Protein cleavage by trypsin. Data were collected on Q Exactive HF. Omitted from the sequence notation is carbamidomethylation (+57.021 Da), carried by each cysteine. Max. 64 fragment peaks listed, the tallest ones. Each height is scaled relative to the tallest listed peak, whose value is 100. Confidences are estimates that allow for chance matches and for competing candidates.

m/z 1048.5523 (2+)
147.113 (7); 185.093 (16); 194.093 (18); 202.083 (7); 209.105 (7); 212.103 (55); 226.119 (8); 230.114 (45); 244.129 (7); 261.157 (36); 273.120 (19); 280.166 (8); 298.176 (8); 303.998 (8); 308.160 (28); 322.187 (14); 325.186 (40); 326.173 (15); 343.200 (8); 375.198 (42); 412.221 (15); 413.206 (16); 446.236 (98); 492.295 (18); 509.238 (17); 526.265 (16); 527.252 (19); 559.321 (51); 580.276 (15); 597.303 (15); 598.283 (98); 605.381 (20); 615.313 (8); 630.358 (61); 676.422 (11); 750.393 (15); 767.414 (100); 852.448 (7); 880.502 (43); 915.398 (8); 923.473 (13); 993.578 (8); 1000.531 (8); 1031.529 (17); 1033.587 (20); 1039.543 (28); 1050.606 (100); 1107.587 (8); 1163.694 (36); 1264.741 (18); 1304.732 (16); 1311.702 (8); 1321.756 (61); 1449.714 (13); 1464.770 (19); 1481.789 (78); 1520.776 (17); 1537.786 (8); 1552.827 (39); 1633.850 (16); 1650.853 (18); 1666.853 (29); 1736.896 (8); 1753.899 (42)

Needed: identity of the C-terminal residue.
Residue: lysine (K).

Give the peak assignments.
* 147.113 = y1
* 261.157 = y2
* 375.198 = y3
* 446.236 = y4
* 559.321 = y5
* 630.358 = y6
* 767.414 = y7
* 880.502 = y8
* 993.578 = y9
* 1050.606 = y10
* 1163.694 = y11
* 1264.741 = y12
* 1321.756 = y13
* 1481.789 = y14
* 1552.827 = y15
* 1666.853 = y16
* 1753.899 = y17
* 230.114 = b2
* 343.200 = b3
* 615.313 = b6
* 1537.786 = b15
* 1650.853 = b16
* 244.129 = y2-NH3
* 750.393 = y7-NH3
* 1033.587 = y10-NH3
* 1304.732 = y13-NH3
* 1464.770 = y14-NH3
* 1736.896 = y17-NH3
* 212.103 = b2-H2O
* 325.186 = b3-H2O
* 326.173 = b3-NH3
* 412.221 = b4-H2O
* 413.206 = b4-NH3
* 526.265 = b5-H2O
* 527.252 = b5-NH3
* 597.303 = b6-H2O
* 598.283 = b6-NH3
* 915.398 = b9-H2O
* 1449.714 = b14-NH3
* 1633.850 = b16-NH3
* 852.448 = b17-H2O²⁺
* 1039.543 = parent-H2O²⁺
* 202.083 = int. SN
* 209.105 = int. HA
* 273.120 = int. SNA
* 322.187 = int. IHA

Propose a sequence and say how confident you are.
QTISNACGTIGLIHAIANNK (prob. 99%)

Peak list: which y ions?
y1, y2, y3, y4, y5, y6, y7, y8, y9, y10, y11, y12, y13, y14, y15, y16 and y17.

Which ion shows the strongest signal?
Identity of m/z 767.414: y7 - the last 7 residues (HAIANNK), charge 1+.

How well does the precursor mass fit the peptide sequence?
The calculated value is m/z 1048.5495, and the resulting error is +2.7 ppm.

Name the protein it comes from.
Ubiquitin carboxyl-terminal hydrolase isozyme L3 (UCHL3, P15374), residues 89 to 108.